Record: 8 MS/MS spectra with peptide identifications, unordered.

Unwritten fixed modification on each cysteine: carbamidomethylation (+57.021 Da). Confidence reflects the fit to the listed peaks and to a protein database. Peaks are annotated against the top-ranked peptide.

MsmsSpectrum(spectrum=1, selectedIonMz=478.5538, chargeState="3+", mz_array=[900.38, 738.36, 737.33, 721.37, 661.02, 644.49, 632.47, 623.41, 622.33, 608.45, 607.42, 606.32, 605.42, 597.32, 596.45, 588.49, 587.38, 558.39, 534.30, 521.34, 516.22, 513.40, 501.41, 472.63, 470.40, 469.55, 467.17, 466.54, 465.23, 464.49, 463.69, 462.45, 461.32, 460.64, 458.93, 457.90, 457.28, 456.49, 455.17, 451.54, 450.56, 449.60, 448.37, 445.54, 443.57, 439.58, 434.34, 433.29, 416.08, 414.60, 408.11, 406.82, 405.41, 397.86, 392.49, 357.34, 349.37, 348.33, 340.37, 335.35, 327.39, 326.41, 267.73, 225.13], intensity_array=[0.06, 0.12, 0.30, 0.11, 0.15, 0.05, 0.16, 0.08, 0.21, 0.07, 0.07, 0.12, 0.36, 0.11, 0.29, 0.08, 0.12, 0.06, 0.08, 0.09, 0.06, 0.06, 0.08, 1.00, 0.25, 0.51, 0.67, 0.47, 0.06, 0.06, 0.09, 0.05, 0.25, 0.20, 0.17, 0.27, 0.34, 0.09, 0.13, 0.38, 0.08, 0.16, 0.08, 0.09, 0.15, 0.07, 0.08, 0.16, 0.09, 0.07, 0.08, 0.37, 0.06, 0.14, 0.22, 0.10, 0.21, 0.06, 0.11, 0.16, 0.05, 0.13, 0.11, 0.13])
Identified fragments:
* 408.11 = y3 +M(+15.99)NK
* 521.34 = y4 +I
* 622.33 = y5 +T
* 737.33 = y6 +D
* 900.38 = y7 +Y
* 501.41 = y8^2 +T
* 605.42 = y10^2 +AH
* 225.13 = b2 +SH
* 433.29 = b4 +AH
* 534.30 = b5 +T
* 267.73 = b5^2
* 349.37 = b6^2 +Y
* 406.82 = b7^2 +D
* 457.28 = b8^2 +T
* 587.38 = b10^2 +IM(+15.99)
* 644.49 = b11^2 +N
* 516.22 = b5-18
* 340.37 = b6-18^2
* 448.37 = b8-18^2
* 472.63 = p-18^3
* 623.41 = y5 M+1
* 738.36 = y6 M+1
Assignment: SHAHTYDTIM(+15.99)NK 99%
PTMs: oxidation on M10
Theoretical neutral mass: 1432.6405 Da
Precursor mass error: -0.7 ppm
Explained intensity: 39%
Cleavages seen: 9 of 11
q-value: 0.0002
Stretches of unproven order: S1-H2, A3-H4

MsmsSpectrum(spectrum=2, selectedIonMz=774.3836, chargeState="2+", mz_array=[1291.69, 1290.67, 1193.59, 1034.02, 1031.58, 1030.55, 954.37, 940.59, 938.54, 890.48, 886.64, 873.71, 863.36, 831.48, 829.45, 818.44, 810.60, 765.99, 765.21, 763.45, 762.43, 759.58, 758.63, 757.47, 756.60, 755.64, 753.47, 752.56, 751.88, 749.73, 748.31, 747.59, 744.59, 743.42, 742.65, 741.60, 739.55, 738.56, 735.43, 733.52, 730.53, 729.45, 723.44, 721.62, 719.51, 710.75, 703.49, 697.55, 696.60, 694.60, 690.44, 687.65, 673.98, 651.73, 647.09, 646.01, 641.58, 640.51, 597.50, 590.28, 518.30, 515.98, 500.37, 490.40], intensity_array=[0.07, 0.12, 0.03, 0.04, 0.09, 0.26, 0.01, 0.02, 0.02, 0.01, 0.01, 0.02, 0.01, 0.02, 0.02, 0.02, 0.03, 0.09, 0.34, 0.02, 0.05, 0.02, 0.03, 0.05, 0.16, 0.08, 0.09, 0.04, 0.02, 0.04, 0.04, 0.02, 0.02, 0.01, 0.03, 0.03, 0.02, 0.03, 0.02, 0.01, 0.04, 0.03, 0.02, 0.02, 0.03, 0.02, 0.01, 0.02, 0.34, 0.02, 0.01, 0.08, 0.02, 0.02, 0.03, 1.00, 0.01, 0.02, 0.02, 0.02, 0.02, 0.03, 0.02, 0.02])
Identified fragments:
* 719.51 = y6
* 1030.55 = y9 +PDV
* 515.98 = y9^2
* 1193.59 = y10 +Y
* 1290.67 = y11 +P
* 646.01 = y11^2
* 696.60 = y12^2 +T
* 518.30 = b5
* 730.53 = b7 +PD
* 940.59 = b9-18
* 765.21 = p-18^2
* 1031.58 = y9 M+1
* 1291.69 = y11 M+1
Assignment: GVTPYPDVETDNLK 99%
PTMs: none
Theoretical neutral mass: 1546.7515 Da
Precursor mass error: +0.7 ppm
Explained intensity: 61%
Cleavages seen: 6 of 13
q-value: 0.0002
Stretches of unproven order: G1-V2, P6-D7, E9-K14

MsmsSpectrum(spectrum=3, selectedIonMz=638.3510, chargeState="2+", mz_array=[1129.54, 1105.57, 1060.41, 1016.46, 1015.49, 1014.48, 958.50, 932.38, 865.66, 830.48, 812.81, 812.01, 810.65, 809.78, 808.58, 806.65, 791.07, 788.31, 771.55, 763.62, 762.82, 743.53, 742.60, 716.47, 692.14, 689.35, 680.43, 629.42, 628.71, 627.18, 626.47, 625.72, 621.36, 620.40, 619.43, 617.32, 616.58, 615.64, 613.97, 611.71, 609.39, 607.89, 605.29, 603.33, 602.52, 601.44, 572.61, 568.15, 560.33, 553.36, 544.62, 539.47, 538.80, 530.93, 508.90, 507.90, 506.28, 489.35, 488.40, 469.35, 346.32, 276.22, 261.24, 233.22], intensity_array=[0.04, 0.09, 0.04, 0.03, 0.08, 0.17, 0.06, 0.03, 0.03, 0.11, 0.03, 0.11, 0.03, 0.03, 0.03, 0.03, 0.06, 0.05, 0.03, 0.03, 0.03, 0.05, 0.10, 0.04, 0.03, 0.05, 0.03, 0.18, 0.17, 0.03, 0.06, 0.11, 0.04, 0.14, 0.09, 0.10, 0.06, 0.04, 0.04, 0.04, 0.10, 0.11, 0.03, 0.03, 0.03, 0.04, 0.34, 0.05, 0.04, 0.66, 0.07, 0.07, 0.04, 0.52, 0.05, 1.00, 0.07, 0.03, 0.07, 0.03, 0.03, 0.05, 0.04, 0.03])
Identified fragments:
* 488.40 = y4
* 601.44 = y5 +I
* 716.47 = y6 +D
* 830.48 = y7 +N
* 958.50 = y8 +Q
* 1105.57 = y9 +F
* 553.36 = y9^2
* 560.33 = b5
* 788.31 = b7 +DI
* 1129.54 = b10 +DLL
* 629.42 = p-18^2
* 489.35 = y4 M+1
Assignment: AVFQNDIDLLK 99%
PTMs: none
Theoretical neutral mass: 1274.6871 Da
Precursor mass error: +0.3 ppm
Explained intensity: 23%
Cleavages seen: 7 of 10
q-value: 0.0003
Stretches of unproven order: A1-V2, D8-L10

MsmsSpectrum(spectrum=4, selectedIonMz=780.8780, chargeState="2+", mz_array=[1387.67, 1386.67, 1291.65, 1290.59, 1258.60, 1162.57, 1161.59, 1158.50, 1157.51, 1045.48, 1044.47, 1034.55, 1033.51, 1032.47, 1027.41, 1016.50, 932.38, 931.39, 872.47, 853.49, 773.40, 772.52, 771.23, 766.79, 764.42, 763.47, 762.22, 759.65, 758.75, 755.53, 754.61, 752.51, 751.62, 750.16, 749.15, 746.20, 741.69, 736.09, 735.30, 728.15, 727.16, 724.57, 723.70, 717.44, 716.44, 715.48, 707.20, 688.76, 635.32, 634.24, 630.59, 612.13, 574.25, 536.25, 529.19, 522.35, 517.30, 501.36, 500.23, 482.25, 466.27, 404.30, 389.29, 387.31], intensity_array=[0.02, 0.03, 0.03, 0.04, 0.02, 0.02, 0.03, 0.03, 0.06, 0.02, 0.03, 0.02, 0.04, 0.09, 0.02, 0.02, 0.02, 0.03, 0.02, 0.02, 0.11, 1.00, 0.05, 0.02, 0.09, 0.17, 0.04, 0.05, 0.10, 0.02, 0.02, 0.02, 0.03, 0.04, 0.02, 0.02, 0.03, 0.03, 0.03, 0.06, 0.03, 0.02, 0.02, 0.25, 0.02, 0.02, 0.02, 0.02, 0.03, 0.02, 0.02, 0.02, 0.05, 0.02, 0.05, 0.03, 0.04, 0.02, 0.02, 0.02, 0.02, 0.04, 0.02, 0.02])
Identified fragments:
* 404.30 = y3 +TQR
* 517.30 = y4 +L
* 872.47 = y7 +NQL
* 1032.47 = y8 +C
* 1161.59 = y9 +E
* 1290.59 = y10 +E
* 529.19 = b4
* 931.39 = b7 +CNQ
* 1044.47 = b8 +L
* 1157.51 = b9 +L
* 1258.60 = b10 +T
* 1386.67 = b11 +Q
* 1016.50 = a8
* 932.38 = b7 M+1
* 1033.51 = y8 M+1
* 1045.48 = b8 M+1
* 1158.50 = b9 M+1
* 1162.57 = y9 M+1
* 1291.65 = y10 M+1
* 1387.67 = b11 M+1
Assignment: NREECNQLLTQR 99%
PTMs: only the fixed ones
Theoretical neutral mass: 1559.7474 Da
Precursor mass error: -3.8 ppm
Explained intensity: 20%
Cleavages seen: 9 of 11
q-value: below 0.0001
Taxon: Magallana gigas
Stretches of unproven order: N1-R2, N6-Q7

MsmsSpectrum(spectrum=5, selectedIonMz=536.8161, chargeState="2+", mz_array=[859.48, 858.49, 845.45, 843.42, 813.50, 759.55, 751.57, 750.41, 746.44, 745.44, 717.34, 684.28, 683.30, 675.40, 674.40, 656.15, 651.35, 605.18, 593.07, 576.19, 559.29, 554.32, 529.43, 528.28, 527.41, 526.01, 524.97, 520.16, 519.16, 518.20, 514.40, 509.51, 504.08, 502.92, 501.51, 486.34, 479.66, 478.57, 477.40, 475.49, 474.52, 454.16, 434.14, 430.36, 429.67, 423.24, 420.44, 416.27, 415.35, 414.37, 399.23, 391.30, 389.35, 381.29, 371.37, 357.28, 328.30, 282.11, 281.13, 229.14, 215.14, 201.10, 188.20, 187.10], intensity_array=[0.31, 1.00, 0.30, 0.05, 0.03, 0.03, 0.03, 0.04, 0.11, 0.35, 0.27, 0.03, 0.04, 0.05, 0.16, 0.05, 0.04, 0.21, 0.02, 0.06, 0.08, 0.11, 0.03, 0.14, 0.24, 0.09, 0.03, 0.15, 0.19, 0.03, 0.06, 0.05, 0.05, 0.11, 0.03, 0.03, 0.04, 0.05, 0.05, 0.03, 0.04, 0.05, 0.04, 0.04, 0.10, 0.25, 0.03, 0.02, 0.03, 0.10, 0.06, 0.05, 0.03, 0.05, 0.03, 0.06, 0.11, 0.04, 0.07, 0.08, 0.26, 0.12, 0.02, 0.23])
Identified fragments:
* 389.35 = y3 +ELK
* 559.29 = y5 +GL
* 674.40 = y6 +D
* 745.44 = y7 +A
* 858.49 = y8 +L
* 429.67 = y8^2
* 215.14 = b2 +TL
* 328.30 = b3 +L
* 399.23 = b4 +A
* 514.40 = b5 +D
* 813.50 = b8 +GLE
* 381.29 = b4-18
* 187.10 = a2
* 675.40 = y6 M+1
* 746.44 = y7 M+1
* 859.48 = y8 M+1
Assignment: TLLADGLELK 99%
PTMs: none
Theoretical neutral mass: 1071.6176 Da
Precursor mass error: +0.1 ppm
Explained intensity: 45%
Cleavages seen: 6 of 9
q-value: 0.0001
Stretches of unproven order: T1-L2, G6-L7, L9-K10

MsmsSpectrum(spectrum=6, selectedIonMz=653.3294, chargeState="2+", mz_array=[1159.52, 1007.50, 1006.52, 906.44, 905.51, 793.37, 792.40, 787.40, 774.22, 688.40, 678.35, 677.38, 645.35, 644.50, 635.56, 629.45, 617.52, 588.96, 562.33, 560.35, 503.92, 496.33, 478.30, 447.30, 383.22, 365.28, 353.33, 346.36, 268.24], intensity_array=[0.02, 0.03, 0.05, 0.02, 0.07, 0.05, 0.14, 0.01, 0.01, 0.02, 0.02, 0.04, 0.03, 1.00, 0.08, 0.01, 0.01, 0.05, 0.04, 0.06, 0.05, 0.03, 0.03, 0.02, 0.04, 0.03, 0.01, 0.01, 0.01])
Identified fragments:
* 346.36 = y3 +KAK
* 562.33 = y5 +SE
* 677.38 = y6 +D
* 792.40 = y7 +D
* 905.51 = y8 +I
* 1006.52 = y9 +T
* 503.92 = y9^2
* 560.35 = y10^2 +L
* 588.96 = y11^2 +G
* 383.22 = b4-18
* 496.33 = b5-18
* 644.50 = p-18^2
* 678.35 = y6 M+1
* 793.37 = y7 M+1
* 906.44 = y8 M+1
* 1007.50 = y9 M+1
Assignment: EGLTIDDSEKAK 99%
PTMs: none
Theoretical neutral mass: 1304.6460 Da
Precursor mass error: -1.3 ppm
Explained intensity: 85%
Cleavages seen: 8 of 11
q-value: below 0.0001
Stretches of unproven order: S8-E9, K10-K12

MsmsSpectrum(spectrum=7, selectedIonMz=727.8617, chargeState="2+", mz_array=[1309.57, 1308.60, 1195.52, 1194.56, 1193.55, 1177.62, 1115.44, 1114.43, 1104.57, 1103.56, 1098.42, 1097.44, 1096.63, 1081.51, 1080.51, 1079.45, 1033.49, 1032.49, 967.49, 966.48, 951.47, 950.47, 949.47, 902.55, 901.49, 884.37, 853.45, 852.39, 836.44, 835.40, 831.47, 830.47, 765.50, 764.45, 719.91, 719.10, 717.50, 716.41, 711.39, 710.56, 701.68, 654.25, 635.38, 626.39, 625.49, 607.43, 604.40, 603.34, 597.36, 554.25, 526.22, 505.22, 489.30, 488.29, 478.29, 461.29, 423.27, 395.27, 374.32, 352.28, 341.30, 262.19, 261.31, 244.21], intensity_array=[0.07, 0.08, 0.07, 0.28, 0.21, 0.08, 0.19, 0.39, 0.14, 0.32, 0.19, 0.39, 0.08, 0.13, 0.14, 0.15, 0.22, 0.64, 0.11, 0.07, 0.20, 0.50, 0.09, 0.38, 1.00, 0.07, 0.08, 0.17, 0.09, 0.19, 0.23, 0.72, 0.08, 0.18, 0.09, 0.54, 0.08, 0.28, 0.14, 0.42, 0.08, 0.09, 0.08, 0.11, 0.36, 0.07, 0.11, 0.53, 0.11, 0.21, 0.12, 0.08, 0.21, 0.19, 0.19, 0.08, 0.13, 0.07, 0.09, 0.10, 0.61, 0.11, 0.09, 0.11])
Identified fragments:
* 261.31 = y2 +NK
* 374.32 = y3 +I
* 489.30 = y4 +D
* 603.34 = y5 +N
* 716.41 = y6 +L
* 830.47 = y7 +N
* 901.49 = y8 +A
* 1032.49 = y9 +M
* 1103.56 = y10 +A
* 654.25 = y12^2 +GF
* 352.28 = b3 +FGF
* 423.27 = b4 +A
* 554.25 = b5 +M
* 852.39 = b8 +ANL
* 966.48 = b9 +N
* 1194.56 = b11 +DI
* 1308.60 = b12 +N
* 244.21 = y2-17
* 884.37 = y8-17
* 607.43 = b6-18
* 835.40 = b8-17
* 949.47 = b9-17
* 1177.62 = b11-17
* 395.27 = a4
* 526.22 = a5
* 719.10 = p-18^2
* 604.40 = y5 M+1
* 717.50 = y6 M+1
* 831.47 = y7 M+1
* 836.44 = b8-17 M+1
* 853.45 = b8 M+1
* 902.55 = y8 M+1
* 1033.49 = y9 M+1
* 1104.57 = y10 M+1
* 1195.52 = b11 M+1
* 1309.57 = b12 M+1
Assignment: FGFAMANLNDINK 99%
PTMs: none
Theoretical neutral mass: 1453.7024 Da
Precursor mass error: +4.4 ppm
Explained intensity: 58%
Cleavages seen: 11 of 12
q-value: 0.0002
Stretches of unproven order: G2-F3

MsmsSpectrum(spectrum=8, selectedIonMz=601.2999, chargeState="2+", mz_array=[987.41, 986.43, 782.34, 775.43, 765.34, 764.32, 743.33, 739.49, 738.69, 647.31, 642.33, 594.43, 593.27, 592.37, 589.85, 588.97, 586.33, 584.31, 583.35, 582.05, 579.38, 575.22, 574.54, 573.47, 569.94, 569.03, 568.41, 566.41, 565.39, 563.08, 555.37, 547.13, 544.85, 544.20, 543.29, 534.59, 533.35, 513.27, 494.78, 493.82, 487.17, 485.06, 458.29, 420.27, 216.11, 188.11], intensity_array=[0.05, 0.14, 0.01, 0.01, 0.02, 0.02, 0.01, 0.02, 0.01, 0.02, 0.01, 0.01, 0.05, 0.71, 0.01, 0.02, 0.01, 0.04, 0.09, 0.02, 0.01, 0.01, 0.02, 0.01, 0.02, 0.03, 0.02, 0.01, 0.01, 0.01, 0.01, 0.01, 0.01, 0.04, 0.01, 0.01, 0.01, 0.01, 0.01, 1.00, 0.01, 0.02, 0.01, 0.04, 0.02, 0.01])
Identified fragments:
* 420.27 = y4
* 986.43 = y9
* 493.82 = y9^2
* 544.20 = y10^2 +T
* 592.37 = p-18^2
* 987.41 = y9 M+1
Assignment: NTPNQNISTGR 99%
PTMs: none
Theoretical neutral mass: 1200.5847 Da
Precursor mass error: +0.4 ppm
Explained intensity: 73%
Cleavages seen: 3 of 10
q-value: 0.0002
Stretches of unproven order: P3-I7, S8-R11

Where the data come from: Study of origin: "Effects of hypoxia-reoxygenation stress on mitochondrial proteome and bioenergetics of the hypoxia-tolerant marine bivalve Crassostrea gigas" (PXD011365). This sample is of Magallana gigas origin. Protease: trypsin. Low-resolution MS/MS; allow 0.5 m/z on fragment masses.